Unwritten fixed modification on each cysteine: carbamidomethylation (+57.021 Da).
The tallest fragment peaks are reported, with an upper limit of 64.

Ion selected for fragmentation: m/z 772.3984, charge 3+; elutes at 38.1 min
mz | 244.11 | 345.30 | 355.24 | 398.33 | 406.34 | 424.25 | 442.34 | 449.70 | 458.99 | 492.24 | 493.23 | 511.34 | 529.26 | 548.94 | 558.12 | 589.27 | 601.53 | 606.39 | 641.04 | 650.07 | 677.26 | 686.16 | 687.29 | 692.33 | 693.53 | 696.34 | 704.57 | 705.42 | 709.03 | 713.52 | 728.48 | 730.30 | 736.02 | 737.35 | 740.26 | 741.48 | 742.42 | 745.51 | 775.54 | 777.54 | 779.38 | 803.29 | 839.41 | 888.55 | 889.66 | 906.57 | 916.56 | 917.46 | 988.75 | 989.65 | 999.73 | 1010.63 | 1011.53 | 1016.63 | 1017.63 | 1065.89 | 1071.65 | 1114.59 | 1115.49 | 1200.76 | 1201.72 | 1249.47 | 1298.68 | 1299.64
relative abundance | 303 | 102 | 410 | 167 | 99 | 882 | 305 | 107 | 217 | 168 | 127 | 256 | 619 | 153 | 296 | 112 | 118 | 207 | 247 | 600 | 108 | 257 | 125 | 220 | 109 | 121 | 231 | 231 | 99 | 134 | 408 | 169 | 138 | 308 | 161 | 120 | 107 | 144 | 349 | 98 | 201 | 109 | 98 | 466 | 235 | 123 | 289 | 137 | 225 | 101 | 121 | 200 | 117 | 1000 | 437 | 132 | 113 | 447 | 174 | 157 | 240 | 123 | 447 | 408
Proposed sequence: RTFVLSALQPSPTHSSSNTQR via the M+1 peak
Probability correct: 0.90
Modified residues: none | Chemical formula: C98H160N32O33 | Bond coverage: 9 of 20 | Protein match: Inter-alpha-trypsin inhibitor heavy chain H1 (ITIH1, P19827) | Measured neutral mass: 2314.173 Da (M+1 peak) | Residues whose order the peaks leave open: R1-S6, P12-T13, S16-R21
Fragment matches:
y6	692.33
y7	779.38
y8	916.56
y8^2	458.99
y10	1114.59
y10^2	558.12
y11	1201.72
y12	1298.68
y12^2	650.07
b6	704.57
b7	775.54
b8	888.55
b9	1016.63
b11	1200.76
b9-NH3 or y9-H2O	999.73
b8 13C	889.66
y8 13C	917.46
y10 13C	1115.49
y12 13C	1299.64

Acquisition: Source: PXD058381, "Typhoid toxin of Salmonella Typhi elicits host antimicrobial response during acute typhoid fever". Sample: Homo sapiens. The sample: material: blood plasma, immunodepleted of 14 abundant proteins. enzyme=trypsin. Fragment spectra were generated by CID and measured on LTQ Orbitrap Elite. The fragment scans are low resolution (about ±0.5 m/z).